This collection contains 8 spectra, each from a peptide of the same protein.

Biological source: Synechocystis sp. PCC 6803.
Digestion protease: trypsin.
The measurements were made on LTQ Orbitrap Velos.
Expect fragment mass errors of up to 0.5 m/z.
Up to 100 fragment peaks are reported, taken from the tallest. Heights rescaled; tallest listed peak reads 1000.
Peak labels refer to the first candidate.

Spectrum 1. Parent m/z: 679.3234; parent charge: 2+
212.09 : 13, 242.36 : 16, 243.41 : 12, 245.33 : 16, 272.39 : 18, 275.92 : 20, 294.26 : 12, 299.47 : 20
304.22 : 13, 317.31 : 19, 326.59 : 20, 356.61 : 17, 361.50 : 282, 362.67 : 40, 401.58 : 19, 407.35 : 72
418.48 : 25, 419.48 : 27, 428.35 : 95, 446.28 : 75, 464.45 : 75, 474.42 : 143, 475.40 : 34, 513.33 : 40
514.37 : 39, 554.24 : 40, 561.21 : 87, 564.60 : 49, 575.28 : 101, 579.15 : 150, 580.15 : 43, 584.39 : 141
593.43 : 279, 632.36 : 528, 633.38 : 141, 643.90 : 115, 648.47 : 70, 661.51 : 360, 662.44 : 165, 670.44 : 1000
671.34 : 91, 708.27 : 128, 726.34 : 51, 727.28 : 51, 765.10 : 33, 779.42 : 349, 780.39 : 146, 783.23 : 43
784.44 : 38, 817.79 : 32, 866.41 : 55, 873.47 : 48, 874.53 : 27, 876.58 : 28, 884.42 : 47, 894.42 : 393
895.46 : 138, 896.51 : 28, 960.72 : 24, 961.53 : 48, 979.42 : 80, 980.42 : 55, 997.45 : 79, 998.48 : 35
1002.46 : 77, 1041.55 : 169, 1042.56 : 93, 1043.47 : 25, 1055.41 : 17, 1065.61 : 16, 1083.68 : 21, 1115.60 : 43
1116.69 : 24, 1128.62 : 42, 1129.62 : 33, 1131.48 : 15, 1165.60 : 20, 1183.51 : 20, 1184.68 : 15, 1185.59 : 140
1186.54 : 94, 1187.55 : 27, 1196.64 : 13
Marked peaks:
212.09	b3-H2O
304.22	y2
446.28	b5-H2O
474.42	y4
475.40	y4 13C
561.21	b6-H2O
575.28	y5
579.15	b6
580.15	b6 13C
584.39	y11-H2O++
593.43	y11++
632.36	y6
633.38	y6 13C
643.90	y12++
670.44	prec-H2O++
708.27	b7-H2O
726.34	b7
779.42	y7
780.39	y7 13C
783.23	b8
866.41	b9-H2O
884.42	b9
894.42	y8
895.46	y8 13C
979.42	b10-H2O
980.42	b10-H2O 13C
997.45	b10
998.48	b10 13C
1041.55	y9
1042.56	y9 13C
1128.62	y10
1129.62	y10 13C
1165.60	b12-H2O
1183.51	b12
1184.68	b12 13C
1185.59	y11
1186.54	y11 13C
ID: ATGSFDFGTIGER (confident)

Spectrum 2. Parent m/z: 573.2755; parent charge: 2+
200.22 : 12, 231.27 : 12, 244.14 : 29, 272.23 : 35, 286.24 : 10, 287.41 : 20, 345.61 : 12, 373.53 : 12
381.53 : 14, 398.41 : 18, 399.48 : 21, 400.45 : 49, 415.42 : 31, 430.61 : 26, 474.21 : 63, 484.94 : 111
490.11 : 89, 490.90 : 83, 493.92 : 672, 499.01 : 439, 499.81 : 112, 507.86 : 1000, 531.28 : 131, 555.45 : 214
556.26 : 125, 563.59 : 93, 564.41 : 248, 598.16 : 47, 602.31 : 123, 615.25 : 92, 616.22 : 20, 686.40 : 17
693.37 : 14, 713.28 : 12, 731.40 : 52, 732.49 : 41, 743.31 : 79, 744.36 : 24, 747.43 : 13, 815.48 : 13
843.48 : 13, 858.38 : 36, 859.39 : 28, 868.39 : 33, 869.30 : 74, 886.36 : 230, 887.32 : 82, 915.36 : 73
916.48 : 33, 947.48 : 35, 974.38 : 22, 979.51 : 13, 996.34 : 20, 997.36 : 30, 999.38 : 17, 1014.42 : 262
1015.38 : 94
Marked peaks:
507.86	b10++
531.28	y5
564.41	prec-H2O++
598.16	b6-NH3
602.31	y6
615.25	b6
616.22	b6 13C
731.40	y7
743.31	b7
744.36	b7 13C
858.38	b8
915.36	b9
916.48	b9 13C
974.38	y9
996.34	b10-H2O
997.36	b10-NH3
1014.42	b10
1015.38	b10 13C
ID: GNDQEAKDGVL (confident)

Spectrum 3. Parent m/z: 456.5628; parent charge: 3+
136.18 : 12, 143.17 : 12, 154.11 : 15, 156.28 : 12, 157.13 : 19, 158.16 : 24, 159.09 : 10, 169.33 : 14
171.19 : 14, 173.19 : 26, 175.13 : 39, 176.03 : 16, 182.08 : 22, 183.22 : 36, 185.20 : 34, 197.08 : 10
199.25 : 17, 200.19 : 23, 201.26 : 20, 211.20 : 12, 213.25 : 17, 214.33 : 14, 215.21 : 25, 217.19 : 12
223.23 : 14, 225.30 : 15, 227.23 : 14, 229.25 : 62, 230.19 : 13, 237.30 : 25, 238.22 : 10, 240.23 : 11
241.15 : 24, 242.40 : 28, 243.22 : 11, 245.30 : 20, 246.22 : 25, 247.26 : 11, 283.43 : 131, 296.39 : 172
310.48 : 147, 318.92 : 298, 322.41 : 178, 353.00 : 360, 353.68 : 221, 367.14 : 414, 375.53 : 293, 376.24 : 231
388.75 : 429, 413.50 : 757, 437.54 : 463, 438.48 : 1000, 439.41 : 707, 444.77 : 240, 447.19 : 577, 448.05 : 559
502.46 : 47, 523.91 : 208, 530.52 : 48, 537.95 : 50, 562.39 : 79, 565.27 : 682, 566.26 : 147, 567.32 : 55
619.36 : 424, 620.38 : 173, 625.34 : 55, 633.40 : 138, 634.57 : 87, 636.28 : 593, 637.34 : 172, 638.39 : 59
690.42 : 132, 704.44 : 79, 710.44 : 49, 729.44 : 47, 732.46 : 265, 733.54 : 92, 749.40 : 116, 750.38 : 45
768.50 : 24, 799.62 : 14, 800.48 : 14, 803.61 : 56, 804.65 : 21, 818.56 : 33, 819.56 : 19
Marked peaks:
158.16	y1-NH3
175.13	y1
283.43	y4++
310.48	b6++
318.92	y5++
367.14	b7++
375.53	y6++
523.91	b10++
537.95	y9++
565.27	y4
566.26	y4 13C
619.36	b6
620.38	b6 13C
636.28	y5
637.34	y5 13C
732.46	b7
733.54	b7 13C
749.40	y6
750.38	y6 13C
803.61	b8
804.65	b8 13C
ID: VGHDPILAQDM[Oxidation]R (confident)

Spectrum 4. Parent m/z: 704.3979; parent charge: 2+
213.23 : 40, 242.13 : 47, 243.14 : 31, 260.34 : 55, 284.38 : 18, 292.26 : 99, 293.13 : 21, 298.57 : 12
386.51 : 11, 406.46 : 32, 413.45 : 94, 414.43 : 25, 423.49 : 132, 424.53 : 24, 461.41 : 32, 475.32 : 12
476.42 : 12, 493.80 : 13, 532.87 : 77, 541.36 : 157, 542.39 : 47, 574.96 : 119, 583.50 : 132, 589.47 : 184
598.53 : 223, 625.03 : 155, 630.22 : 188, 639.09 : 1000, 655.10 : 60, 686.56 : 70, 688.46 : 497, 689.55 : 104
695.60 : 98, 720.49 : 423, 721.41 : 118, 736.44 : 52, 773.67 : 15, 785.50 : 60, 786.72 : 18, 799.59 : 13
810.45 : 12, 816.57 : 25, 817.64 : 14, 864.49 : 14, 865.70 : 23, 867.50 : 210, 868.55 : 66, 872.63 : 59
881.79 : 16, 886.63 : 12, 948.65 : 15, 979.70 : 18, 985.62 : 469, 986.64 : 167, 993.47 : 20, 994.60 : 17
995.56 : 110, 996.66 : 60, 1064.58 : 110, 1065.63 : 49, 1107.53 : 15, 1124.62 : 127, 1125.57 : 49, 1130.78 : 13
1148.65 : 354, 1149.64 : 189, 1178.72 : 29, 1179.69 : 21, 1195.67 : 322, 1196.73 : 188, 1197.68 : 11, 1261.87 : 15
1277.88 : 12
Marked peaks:
213.23	b2
242.13	y2-H2O
260.34	y2
413.45	b4
414.43	b4 13C
541.36	b5
542.39	b5 13C
574.96	b10++
589.47	y10-H2O++
598.53	y10++
639.09	b11++
655.10	y11++
688.46	b6
689.55	b6 13C
695.60	prec-H2O++
720.49	y6
721.41	y6 13C
785.50	b7
867.50	y7
868.55	y7 13C
872.63	b8
985.62	b9
986.64	b9 13C
995.56	y8
996.66	y8 13C
1124.62	y9
1125.57	y9 13C
1148.65	b10
1149.64	b10 13C
1178.72	y10-NH3
1179.69	y10-NH3 13C
1195.67	y10
1196.73	y10 13C
ID: VLAEKFPSLYQL (confident)

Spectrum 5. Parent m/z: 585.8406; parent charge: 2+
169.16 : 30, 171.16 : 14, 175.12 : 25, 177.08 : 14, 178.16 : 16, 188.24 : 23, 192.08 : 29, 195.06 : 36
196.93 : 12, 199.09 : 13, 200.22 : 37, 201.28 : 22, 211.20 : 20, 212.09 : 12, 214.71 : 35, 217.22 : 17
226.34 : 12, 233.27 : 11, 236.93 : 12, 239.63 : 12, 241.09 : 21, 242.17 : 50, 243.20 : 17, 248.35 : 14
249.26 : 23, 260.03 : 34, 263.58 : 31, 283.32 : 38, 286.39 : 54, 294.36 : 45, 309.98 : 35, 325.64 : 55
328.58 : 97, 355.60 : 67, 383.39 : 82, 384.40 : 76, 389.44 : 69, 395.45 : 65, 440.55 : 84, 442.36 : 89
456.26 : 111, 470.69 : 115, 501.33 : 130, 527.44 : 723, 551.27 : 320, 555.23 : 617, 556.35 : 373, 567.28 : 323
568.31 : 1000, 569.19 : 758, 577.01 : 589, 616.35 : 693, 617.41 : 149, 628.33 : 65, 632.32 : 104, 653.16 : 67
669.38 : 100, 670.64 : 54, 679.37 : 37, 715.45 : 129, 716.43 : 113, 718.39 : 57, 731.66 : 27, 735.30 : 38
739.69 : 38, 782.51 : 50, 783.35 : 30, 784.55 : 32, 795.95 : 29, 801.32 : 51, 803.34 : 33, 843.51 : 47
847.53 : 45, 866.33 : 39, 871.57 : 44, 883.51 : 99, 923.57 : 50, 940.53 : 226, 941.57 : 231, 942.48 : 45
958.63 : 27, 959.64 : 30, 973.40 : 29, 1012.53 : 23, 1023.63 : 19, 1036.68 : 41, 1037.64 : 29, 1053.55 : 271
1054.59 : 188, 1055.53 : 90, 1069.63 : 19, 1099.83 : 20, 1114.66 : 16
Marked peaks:
456.26	b5
555.23	b6
577.01	prec-H2O++
616.35	y6
617.41	y6 13C
669.38	b7
715.45	y7
782.51	b8
783.35	b8 13C
843.51	y9
883.51	b9
923.57	b10-NH3
940.53	b10
941.57	y10-NH3
942.48	y10-NH3 13C
958.63	y10
1036.68	b11-NH3
1037.64	b11-NH3 13C
1053.55	b11
ID: VIDGAVNLTGLV (confident)

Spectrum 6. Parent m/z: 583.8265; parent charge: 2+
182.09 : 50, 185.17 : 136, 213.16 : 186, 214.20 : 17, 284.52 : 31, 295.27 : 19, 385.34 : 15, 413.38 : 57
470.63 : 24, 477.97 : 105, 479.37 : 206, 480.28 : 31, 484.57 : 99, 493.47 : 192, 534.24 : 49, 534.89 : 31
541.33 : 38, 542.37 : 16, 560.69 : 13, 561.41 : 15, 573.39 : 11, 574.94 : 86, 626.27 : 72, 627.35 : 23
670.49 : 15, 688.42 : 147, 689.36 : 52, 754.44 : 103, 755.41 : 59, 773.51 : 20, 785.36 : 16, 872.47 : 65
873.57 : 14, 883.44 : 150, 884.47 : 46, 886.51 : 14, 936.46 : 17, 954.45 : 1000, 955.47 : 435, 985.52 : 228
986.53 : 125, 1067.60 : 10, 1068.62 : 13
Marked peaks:
182.09	y1
185.17	a2
213.16	b2
413.38	b4
477.97	y8++
479.37	y4
480.28	y4 13C
493.47	b9++
534.24	y9++
541.33	b5
542.37	b5 13C
574.94	prec-H2O++
626.27	y5
627.35	y5 13C
688.42	b6
689.36	b6 13C
754.44	y6
755.41	y6 13C
872.47	b8
873.57	b8 13C
883.44	y7
884.47	y7 13C
936.46	y8-H2O
954.45	y8
955.47	y8 13C
985.52	b9
986.53	b9 13C
ID: VLAEKFPSLY (confident)

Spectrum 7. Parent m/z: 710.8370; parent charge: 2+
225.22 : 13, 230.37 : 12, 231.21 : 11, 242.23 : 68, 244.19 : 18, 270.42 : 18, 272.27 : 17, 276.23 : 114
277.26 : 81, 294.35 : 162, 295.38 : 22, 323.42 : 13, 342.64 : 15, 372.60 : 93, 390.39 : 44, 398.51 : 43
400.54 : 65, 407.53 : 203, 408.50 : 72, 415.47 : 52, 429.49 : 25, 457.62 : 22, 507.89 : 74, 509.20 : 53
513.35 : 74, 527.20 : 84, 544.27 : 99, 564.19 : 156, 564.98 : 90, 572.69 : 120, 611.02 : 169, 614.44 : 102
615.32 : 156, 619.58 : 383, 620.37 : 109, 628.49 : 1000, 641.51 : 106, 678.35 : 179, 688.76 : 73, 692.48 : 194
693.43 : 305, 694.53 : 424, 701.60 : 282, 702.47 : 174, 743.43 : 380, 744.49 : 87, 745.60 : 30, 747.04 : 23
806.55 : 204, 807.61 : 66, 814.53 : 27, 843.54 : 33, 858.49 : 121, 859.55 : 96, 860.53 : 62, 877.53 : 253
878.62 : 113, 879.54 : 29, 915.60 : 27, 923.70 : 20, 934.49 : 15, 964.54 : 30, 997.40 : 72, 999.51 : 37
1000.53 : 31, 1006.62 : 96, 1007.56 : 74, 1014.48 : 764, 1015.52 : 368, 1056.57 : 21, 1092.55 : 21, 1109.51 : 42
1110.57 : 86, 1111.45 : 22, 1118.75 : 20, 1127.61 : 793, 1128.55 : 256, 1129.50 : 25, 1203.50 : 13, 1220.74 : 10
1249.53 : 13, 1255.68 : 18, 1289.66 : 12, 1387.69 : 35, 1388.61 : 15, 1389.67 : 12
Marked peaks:
276.23	y2-H2O
294.35	y2
390.39	y3-NH3
527.20	b5-NH3
544.27	b5
615.32	b6
628.49	b12++
678.35	y6
743.43	b7
744.49	b7 13C
806.55	y7
807.61	y7 13C
858.49	b8
877.53	y8
878.62	y8 13C
915.60	b9
1006.62	y9
1007.56	y9 13C
1014.48	b10
1015.52	b10 13C
1109.51	b11-H2O
1110.57	b11-NH3
1111.45	b11-NH3 13C
1127.61	b11
1128.55	b11 13C
1255.68	b12
ID: GNDQEAKDGVLQF (confident)

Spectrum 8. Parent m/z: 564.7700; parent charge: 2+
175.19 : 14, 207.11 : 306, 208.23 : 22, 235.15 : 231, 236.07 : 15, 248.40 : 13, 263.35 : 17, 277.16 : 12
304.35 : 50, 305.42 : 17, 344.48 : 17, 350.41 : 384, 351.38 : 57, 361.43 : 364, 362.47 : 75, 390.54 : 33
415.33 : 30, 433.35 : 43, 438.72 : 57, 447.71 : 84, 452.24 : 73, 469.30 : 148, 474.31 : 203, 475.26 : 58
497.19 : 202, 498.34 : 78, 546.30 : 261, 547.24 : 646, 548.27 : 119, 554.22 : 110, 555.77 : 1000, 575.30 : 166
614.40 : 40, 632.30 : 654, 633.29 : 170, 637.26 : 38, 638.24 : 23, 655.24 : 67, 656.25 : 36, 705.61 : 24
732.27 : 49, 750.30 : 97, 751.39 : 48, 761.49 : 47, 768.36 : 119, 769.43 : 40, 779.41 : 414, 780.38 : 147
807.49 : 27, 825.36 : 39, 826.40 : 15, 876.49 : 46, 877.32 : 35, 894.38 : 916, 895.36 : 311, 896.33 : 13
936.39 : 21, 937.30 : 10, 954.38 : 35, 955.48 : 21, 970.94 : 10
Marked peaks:
175.19	y1
207.11	a2
235.15	b2
447.71	y8++
469.30	a4
474.31	y4
475.26	y4 13C
497.19	b4
498.34	b4 13C
554.22	b5
555.77	prec-H2O++
575.30	y5
614.40	y6-H2O
632.30	y6
633.29	y6 13C
637.26	b6-H2O
655.24	b6
656.25	b6 13C
750.30	b7-H2O
751.39	b7-H2O 13C
761.49	y7-H2O
768.36	b7
769.43	b7 13C
779.41	y7
780.38	y7 13C
807.49	b8-H2O
825.36	b8
826.40	b8 13C
876.49	y8-H2O
894.38	y8
895.36	y8 13C
936.39	b9-H2O
937.30	b9-H2O 13C
954.38	b9
955.48	b9 13C
ID: SFDFGTIGER (confident)

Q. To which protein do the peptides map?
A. NAD(P)H-quinone oxidoreductase chain 5 (ndhF, Q55429).

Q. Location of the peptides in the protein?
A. ATGSFDFGTIGER (199-211), SFDFGTIGER (202-211), VGHDPILAQDMR (371-382), GNDQEAKDGVL (460-470), GNDQEAKDGVLQF (460-472), VLAEKFPSLY (589-598), VLAEKFPSLYQL (589-600), VIDGAVNLTGLV (633-644).

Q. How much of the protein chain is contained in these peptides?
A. The peptides include 62 of the 681 residues of the protein (9%).